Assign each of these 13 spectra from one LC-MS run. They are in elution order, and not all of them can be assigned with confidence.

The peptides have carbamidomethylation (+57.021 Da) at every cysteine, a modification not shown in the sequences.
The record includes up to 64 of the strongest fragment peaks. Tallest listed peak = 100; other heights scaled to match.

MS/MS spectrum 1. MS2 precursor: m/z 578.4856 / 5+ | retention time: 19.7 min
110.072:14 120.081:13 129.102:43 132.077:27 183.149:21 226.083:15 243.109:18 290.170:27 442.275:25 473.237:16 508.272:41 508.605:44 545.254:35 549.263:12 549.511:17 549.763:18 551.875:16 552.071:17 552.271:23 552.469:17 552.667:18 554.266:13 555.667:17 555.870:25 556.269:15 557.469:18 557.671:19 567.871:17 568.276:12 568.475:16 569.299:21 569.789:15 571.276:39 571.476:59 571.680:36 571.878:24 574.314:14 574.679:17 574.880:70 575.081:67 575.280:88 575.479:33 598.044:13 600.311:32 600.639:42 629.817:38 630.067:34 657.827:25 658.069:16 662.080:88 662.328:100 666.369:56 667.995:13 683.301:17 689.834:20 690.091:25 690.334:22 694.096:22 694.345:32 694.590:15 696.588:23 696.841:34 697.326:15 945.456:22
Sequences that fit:
1) NQEKRSGSSDFEARNKCQVSHGRPL picked at isotope +1 (0.90)
Bonds covered: 6 of 24
Explained peaks: 442.28: y4; 290.17: y5(2+); 666.37: y6; 508.27: y13(3+); 600.31: y15(3+); 243.11: b2; 545.25: b10(2+); 683.30: b12(2+); 226.08: b2-NH3; 574.68: prec-H2O(5+); 574.88: prec-NH3(5+); 110.07: immonium H; 120.08: immonium F; 508.61: y13(3+) 13C; 575.08: prec-NH3(5+) 13C; 575.28: prec-NH3(5+) 13C2; 575.48: prec-NH3(5+) 13C3

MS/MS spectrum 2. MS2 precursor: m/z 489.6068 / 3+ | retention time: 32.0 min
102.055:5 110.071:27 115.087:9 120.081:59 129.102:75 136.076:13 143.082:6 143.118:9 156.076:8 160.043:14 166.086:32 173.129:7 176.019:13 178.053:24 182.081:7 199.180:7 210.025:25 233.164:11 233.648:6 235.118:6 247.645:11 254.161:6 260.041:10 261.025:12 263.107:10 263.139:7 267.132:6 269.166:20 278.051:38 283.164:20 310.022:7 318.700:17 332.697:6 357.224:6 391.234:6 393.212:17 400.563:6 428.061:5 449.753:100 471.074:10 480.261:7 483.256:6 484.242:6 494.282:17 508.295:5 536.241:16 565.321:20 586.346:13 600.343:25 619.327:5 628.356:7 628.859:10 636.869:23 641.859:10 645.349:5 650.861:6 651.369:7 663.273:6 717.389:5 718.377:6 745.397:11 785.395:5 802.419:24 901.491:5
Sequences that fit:
1) SLRHAVGPRPQTF picked at isotope +1 (0.99)
Bonds covered: 7 of 12
Explained peaks: 166.09: y1; 267.13: y2; 745.40: y6; 802.42: y7; 901.49: y8; 357.22: b3; 494.28: b4; 247.65: b4(2+); 565.32: b5; 283.16: b5(2+); 332.70: b6(2+); 600.34: b11(2+); 650.86: b12(2+); 785.40: y7-NH3; 641.86: b12-H2O(2+); 173.13: a2; 110.07: immonium H; 120.08: immonium F

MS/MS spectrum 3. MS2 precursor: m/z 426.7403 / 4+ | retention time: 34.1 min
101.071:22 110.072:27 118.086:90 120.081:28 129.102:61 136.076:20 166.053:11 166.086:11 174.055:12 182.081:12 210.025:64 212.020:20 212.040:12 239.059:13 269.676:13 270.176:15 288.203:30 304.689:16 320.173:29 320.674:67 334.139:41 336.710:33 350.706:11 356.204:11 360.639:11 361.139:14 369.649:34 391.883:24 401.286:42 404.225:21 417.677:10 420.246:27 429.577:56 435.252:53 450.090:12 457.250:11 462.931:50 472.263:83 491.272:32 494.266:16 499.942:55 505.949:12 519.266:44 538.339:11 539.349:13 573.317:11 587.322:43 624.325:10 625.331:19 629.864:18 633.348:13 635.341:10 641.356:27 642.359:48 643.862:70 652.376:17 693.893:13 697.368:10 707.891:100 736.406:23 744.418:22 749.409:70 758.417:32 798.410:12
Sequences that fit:
1) NKRSTITSREIQTAV (0.99)
Bonds covered: 7 of 14
Explained peaks: 118.09: y1; 587.32: b5; 350.71: b6(2+); 391.88: b10(3+); 643.86: b11(2+); 429.58: b11(3+); 707.89: b12(2+); 472.26: b12(3+); 758.42: b13(2+); 505.95: b13(3+); 749.41: b13-H2O(2+); 101.07: immonium Q

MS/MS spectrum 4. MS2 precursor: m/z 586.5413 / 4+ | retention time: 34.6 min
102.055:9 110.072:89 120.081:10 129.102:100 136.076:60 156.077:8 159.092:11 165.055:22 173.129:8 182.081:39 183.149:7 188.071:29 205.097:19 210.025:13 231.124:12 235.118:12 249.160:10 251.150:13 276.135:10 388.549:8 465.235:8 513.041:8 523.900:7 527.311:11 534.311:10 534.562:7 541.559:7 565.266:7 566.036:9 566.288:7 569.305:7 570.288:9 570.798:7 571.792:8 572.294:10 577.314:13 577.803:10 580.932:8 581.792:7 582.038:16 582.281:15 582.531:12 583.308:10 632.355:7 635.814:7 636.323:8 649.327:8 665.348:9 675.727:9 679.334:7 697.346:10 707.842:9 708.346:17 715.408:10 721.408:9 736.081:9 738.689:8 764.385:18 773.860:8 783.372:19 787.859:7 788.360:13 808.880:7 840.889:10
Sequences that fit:
1) KKIYEDGDDDM(+15.99)KRTINKAW picked at isotope +1 (0.90)
Bonds covered: 8 of 18
Explained peaks: 205.10: y1; 276.14: y2; 388.55: y9(3+); 697.35: y11(2+); 465.24: y11(3+); 783.37: y13(2+); 840.89: y14(2+); 738.69: y18(3+); 129.10: b2(2+); 665.35: y11-CH4SO(2+); 570.29: prec-CH4SO(4+); 581.79: prec-H2O(4+); 582.04: prec-NH3(4+); 102.06: immonium E; 136.08: immonium Y; 159.09: immonium W

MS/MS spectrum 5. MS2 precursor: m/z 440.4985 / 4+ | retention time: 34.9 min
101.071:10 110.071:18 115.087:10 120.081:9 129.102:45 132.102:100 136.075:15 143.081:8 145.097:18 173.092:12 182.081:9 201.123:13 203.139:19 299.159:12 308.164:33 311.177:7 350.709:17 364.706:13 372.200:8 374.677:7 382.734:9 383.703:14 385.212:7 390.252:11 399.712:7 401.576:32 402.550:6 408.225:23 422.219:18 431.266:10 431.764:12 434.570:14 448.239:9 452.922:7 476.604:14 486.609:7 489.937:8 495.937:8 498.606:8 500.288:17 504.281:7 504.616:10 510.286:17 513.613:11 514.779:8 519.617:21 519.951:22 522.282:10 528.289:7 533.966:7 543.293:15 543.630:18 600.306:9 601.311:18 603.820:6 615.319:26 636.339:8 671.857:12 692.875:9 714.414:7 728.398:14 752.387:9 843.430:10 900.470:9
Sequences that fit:
1) RSQKDIDGKKDITAAL (0.99)
Bonds covered: 11 of 15
Explained peaks: 132.10: y1; 203.14: y2; 372.20: b3; 500.29: b4; 615.32: b5; 308.16: b5(2+); 728.40: b6; 364.71: b6(2+); 843.43: b7; 422.22: b7(2+); 514.78: b9(2+); 636.34: b11(2+); 692.88: b12(2+); 495.94: b13(3+); 519.62: b14(3+); 543.29: b15(3+); 299.16: b5-H2O(2+); 101.07: immonium Q; 519.95: b14(3+) 13C; 543.63: b15(3+) 13C

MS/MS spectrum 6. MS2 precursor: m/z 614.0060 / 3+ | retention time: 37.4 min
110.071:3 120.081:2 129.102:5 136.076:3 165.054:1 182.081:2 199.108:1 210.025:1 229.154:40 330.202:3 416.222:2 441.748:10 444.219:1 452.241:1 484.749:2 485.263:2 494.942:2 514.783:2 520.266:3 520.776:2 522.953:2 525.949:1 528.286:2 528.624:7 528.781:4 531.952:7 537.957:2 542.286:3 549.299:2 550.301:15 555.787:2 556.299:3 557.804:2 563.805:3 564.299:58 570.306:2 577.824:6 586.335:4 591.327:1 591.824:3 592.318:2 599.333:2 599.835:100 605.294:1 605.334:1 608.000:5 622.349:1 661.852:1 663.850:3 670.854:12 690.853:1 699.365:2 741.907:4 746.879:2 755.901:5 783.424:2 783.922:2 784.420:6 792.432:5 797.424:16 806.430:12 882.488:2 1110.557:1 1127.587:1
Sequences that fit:
1) LQRRAAADSAGKN(+0.98)GLTPL (0.85)
2) other (0.15)
Bonds covered: 7 of 17
Explained peaks: 229.15: y2; 330.20: y3; 882.49: b8; 441.75: b8(2+); 485.26: b9(2+); 549.30: b11(2+); 670.85: b13(2+); 699.37: b14(2+); 755.90: b15(2+); 806.43: b16(2+); 783.42: y8-NH3; 661.85: b13-H2O(2+); 690.85: b14-NH3(2+); 797.42: b16-H2O(2+); 608.00: prec-H2O(3+)

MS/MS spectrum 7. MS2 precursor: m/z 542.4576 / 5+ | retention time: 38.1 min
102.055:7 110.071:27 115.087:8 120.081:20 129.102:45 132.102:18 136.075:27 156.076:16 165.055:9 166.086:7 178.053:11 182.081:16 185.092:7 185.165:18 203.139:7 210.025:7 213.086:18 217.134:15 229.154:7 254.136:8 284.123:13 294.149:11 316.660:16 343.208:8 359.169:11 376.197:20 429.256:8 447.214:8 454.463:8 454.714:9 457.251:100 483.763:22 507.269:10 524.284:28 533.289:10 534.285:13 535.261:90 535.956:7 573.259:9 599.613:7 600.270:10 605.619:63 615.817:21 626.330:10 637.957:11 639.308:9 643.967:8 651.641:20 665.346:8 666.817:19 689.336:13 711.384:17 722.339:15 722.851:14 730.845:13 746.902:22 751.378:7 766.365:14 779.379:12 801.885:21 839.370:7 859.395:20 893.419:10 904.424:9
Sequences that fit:
1) YRSQPFNPDAAQAN(+0.98)KNHQDVRSY picked at isotope +1 (0.45)
2) YRSQPFNPDAAQANKN(+0.98)HQDVRSY picked at isotope +1 (0.40)
Explained peaks (best match): 182.08: y1; 524.28: y4; 639.31: y5; 904.42: y7; 666.82: y11(2+); 730.85: y12(2+); 766.37: y13(2+); 801.89: y14(2+); 859.40: y15(2+); 573.26: y15(3+); 605.62: y16(3+); 535.26: b4; 316.66: b5(2+); 779.38: b6; 893.42: b7; 447.21: b7(2+); 722.34: y12-NH3(2+); 507.27: a4; 185.09: PD-CO internal; 213.09: PD internal; 284.12: PDA internal; 343.21: VRS internal; 359.17: PFN internal; 110.07: immonium H; 120.08: immonium F; 136.08: immonium Y

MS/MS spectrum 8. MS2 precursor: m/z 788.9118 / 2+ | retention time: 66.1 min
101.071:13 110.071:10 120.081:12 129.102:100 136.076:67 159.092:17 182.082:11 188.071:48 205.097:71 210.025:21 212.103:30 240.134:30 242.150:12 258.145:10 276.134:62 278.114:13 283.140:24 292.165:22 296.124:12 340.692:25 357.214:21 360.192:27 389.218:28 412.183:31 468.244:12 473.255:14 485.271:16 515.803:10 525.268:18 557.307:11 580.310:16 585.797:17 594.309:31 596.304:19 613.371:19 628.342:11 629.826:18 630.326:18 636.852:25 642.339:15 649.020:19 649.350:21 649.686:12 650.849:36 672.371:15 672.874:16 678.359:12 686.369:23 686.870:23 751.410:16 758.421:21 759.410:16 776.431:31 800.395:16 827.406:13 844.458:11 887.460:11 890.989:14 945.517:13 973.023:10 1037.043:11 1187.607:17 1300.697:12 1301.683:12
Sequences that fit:
1) KEVQKYPNAELAW picked at isotope +1 (0.99)
Bonds covered: 8 of 12
Explained peaks: 205.10: y1; 276.13: y2; 389.22: y3; 800.40: y7; 258.15: b2; 357.21: b3; 485.27: b4; 613.37: b5; 776.43: b6; 1187.61: b10; 594.31: b10(2+); 1300.70: b11; 650.85: b11(2+); 686.37: b12(2+); 240.13: b2-H2O; 468.24: b4-NH3; 758.42: b6-H2O; 759.41: b6-NH3; 585.80: b10-NH3(2+); 642.34: b11-NH3(2+); 212.10: PN internal; 283.14: PNA internal; 292.17: KY internal; 412.18: PNAE internal; 525.27: PNAEL internal; 596.30: PNAELA internal; 101.07: immonium Q; 136.08: immonium Y; 159.09: immonium W; 686.87: b12(2+) 13C

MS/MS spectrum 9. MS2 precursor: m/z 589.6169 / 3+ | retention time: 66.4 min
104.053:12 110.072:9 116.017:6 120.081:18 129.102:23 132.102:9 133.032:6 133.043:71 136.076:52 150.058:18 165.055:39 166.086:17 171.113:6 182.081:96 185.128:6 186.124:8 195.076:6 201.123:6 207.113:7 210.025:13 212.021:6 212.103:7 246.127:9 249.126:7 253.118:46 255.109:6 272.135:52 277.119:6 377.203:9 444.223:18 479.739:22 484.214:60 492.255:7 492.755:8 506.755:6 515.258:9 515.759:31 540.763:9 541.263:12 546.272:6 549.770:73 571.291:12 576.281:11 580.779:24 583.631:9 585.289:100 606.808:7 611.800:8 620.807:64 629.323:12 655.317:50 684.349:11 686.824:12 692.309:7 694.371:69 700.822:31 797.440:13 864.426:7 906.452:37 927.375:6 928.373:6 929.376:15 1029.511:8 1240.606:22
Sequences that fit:
1) NPHVHVIGEDAACIAY picked at isotope +1 (0.99)
Bonds covered: 9 of 15
Explained peaks: 182.08: y1; 253.12: y2; 212.10: b2; 585.29: b5; 797.44: b7; 492.26: b9(2+); 549.77: b10(2+); 1240.61: b12; 620.81: b12(2+); 700.82: b13(2+); 195.08: b2-NH3; 540.76: b10-H2O(2+); 576.28: b11-H2O(2+); 611.80: b12-H2O(2+); 692.31: b13-NH3(2+); 171.11: IG internal; 185.13: IA internal; 110.07: immonium H; 133.04: immonium C(cam); 136.08: immonium Y; 492.76: b9(2+) 13C; 541.26: b10-H2O(2+) 13C

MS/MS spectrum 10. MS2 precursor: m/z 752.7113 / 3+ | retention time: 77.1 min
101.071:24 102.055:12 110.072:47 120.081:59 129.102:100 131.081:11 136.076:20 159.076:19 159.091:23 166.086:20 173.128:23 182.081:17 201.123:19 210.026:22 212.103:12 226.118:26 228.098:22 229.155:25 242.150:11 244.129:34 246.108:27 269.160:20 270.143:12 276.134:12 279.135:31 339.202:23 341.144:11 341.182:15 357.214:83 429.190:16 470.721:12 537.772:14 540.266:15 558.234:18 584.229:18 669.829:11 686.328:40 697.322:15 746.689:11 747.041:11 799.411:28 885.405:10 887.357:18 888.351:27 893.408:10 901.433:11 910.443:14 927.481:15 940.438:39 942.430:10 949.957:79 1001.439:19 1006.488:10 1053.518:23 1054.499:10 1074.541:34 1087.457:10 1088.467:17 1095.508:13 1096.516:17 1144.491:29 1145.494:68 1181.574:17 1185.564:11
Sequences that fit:
1) KDIPNENELQFQIKECHL picked at isotope +1 (0.99)
Bonds covered: 12 of 17
Explained peaks: 269.16: y2; 429.19: y3; 558.23: y4; 686.33: y5; 799.41: y6; 927.48: y7; 1074.54: y8; 537.77: y8(2+); 901.43: y14(2+); 949.96: y15(2+); 1006.49: y16(2+); 244.13: b2; 357.21: b3; 940.44: b8; 470.72: b8(2+); 1053.52: b9; 1181.57: b10; 910.44: y7-NH3; 1185.56: y9-NH3; 226.12: b2-H2O; 339.20: b3-H2O; 212.10: PN internal; 242.15: LQ internal; 276.13: QF internal; 341.14: PNE internal; 584.23: PNENE internal; 101.07: immonium Q; 102.06: immonium E; 110.07: immonium H; 120.08: immonium F

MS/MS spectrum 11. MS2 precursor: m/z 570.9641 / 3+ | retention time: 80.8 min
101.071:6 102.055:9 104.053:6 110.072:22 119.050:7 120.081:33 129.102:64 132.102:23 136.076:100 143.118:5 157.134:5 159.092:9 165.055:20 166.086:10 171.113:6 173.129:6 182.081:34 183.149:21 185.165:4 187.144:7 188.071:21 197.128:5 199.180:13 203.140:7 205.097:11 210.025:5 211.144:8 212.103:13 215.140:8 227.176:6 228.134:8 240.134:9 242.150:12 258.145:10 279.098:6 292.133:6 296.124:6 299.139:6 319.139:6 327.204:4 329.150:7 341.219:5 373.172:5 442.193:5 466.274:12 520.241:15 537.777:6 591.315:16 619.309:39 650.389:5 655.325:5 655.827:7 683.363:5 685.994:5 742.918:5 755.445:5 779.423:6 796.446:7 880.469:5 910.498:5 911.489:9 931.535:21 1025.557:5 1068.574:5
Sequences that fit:
1) KEDFVPNTEKILNY picked at isotope +1 (0.99)
Bonds covered: 8 of 13
Explained peaks: 182.08: y1; 296.12: y2; 650.39: y5; 779.42: y6; 258.15: b2; 373.17: b3; 520.24: b4; 619.31: b5; 279.10: y2-NH3; 537.78: y9-NH3(2+); 240.13: b2-H2O; 591.32: a5; 341.22: ILN internal; 442.19: PNTE internal; 102.06: immonium E; 120.08: immonium F; 136.08: immonium Y

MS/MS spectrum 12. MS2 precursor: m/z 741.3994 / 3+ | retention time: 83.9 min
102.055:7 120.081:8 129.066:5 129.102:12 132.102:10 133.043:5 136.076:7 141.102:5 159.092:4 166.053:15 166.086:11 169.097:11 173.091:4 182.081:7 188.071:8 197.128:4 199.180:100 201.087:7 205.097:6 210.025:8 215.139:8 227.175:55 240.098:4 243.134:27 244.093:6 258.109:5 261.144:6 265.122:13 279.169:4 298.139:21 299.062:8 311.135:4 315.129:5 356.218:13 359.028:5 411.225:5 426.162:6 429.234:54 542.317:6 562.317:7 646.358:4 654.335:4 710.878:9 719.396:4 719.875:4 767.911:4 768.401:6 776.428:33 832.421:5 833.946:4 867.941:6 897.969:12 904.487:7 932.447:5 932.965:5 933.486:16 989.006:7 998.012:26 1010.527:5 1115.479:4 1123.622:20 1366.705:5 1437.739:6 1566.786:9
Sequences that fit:
1) LLEAGADPSLRNKANELPAEL picked at isotope +1 (0.99)
Bonds covered: 10 of 20
Explained peaks: 132.10: y1; 261.14: y2; 429.23: y4; 542.32: y5; 776.43: y14(2+); 833.95: y15(2+); 897.97: y17(2+); 933.49: y18(2+); 998.01: y19(2+); 227.18: b2; 356.22: b3; 1123.62: b11; 243.13: y2-H2O; 411.23: y4-H2O; 719.40: y13-NH3(2+); 767.91: y14-NH3(2+); 989.01: y19-H2O(2+); 199.18: a2; 129.07: AG internal; 141.10: PA-CO internal; 169.10: PA internal; 173.09: EA-CO internal; 201.09: EA internal; 240.10: EAG-H2O internal; 244.09: NE internal; 258.11: EAG internal; 298.14: PAE internal; 315.13: ANE internal; 102.06: immonium E

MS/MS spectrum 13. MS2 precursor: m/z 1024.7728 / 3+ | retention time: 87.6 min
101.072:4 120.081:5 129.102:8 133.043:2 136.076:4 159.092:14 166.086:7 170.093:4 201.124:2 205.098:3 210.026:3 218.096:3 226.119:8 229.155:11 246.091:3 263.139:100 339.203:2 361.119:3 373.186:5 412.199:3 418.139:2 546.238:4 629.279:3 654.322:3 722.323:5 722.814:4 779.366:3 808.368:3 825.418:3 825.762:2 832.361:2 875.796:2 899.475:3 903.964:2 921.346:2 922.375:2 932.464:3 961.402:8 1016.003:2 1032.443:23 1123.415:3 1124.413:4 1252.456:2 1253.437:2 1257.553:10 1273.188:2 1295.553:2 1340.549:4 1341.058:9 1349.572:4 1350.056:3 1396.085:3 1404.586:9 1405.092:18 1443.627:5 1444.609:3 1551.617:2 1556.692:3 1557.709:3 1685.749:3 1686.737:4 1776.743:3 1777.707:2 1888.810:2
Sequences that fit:
1) NMDVSREEAPQWLESDSCQKCEQPF picked at isotope +2 (0.99)
Bonds covered: 12 of 24
Explained peaks: 166.09: y1; 263.14: y2; 808.37: y6; 246.09: b2; 361.12: b3; 832.36: b7; 961.40: b8; 1032.44: b9; 1257.55: b11; 629.28: b11(2+); 1443.63: b12; 722.32: b12(2+); 1685.75: b14; 1340.55: b22(2+); 1404.59: b23(2+); 373.19: y3-H2O; 1396.09: b23-NH3(2+); 1444.61: b24-NH3(2+); 218.10: a2; 226.12: PQ internal; 412.20: PQW internal; 418.14: CEQ internal; 546.24: QKCE internal; 654.32: PQWLE internal; 101.07: immonium Q; 120.08: immonium F; 133.04: immonium C(cam); 159.09: immonium W; 1341.06: b22(2+) 13C; 1405.09: b23(2+) 13C

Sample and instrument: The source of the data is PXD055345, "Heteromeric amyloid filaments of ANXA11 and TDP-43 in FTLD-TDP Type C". Organism: Homo sapiens. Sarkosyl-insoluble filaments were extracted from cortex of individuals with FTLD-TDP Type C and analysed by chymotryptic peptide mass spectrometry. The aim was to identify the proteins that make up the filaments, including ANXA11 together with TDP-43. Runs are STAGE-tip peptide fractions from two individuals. The sample: material: prefrontal cortex, sarkosyl-insoluble filament extract; clinical group: FTLD-TDP type C; extract: sarkosyl-insoluble, chymotrypsin digest; fraction: 3. Digested with chymotrypsin. Spectra were recorded on Q Exactive Plus using HCD fragmentation.